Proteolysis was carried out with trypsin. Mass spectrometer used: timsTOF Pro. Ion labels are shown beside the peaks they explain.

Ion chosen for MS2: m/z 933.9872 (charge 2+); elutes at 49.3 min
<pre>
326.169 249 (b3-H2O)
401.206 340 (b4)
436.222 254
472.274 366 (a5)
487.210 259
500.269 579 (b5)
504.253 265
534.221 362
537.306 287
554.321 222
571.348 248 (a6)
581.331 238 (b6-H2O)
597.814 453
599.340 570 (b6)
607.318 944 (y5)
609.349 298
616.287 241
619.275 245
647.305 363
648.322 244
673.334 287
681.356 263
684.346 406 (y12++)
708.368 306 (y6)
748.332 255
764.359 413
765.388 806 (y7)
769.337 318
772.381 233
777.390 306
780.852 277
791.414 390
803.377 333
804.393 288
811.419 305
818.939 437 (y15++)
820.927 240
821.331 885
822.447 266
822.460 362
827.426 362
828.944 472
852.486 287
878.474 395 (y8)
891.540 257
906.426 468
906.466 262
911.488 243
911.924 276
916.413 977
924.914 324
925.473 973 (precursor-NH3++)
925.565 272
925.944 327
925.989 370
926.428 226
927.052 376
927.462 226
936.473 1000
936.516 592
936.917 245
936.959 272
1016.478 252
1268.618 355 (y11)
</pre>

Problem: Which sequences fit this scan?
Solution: {"ETLGVVFDQIGTPTYAR": "99%"}

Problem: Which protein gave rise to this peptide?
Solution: dTDP-4-dehydrorhamnose reductase (rfbD, A0A5C6LEB1), residues 173 to 189.

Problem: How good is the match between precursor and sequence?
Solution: From the calculated m/z, 933.9834, an error of +4.0 ppm follows.